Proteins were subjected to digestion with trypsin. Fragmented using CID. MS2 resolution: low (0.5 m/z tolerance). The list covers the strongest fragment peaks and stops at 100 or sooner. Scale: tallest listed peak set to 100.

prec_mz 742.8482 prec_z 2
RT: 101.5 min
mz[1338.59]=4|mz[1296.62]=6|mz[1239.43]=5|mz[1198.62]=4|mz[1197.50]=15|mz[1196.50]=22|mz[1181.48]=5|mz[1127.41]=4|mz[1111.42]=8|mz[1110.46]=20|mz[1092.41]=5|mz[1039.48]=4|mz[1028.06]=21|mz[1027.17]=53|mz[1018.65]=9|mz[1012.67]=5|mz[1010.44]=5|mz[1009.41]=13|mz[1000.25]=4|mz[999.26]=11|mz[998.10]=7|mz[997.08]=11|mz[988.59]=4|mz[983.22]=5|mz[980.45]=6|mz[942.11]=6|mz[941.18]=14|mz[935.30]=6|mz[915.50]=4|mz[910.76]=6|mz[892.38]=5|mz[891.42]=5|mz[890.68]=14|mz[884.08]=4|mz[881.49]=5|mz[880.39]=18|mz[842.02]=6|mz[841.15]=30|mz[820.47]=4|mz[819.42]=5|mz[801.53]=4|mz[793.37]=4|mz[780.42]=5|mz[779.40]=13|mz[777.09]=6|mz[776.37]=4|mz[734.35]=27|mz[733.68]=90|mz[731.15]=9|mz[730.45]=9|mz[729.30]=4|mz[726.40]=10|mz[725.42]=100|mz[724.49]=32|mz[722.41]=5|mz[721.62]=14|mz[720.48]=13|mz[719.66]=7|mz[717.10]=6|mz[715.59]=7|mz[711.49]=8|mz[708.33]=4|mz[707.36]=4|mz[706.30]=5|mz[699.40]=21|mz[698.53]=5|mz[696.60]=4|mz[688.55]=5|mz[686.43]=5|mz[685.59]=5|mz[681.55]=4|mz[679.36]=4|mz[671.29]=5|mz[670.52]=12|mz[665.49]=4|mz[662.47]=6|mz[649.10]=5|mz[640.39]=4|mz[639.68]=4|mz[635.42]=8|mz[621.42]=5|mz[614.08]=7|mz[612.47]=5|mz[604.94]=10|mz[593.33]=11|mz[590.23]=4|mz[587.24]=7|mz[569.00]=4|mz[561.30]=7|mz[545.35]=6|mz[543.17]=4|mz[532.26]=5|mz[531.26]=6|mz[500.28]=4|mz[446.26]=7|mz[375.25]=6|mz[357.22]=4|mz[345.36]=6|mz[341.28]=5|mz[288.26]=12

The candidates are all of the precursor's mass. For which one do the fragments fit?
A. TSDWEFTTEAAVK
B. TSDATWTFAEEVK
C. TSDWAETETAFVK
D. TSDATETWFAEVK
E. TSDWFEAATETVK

TSDATETWFAEVK (D). Counting the matched b and y ions gives 6 for A, 11 for B, 7 for C, 16 for D and 7 for E.

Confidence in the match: very high, 99%
Annotation: {"733.68": "p-H2O++", "1110.46": "y9 or b10", "880.39": "y7", "1009.41": "y8", "779.40": "y6", "593.33": "y5", "587.24": "b6-H2O", "446.26": "y4", "375.25": "y3", "1296.62": "y11", "1010.44": "y8 13C", "892.38": "b8", "1181.48": "y10", "706.30": "b7", "881.49": "y7 13C", "780.42": "y6 13C", "1239.43": "b11", "1338.59": "b12", "1039.48": "b9"}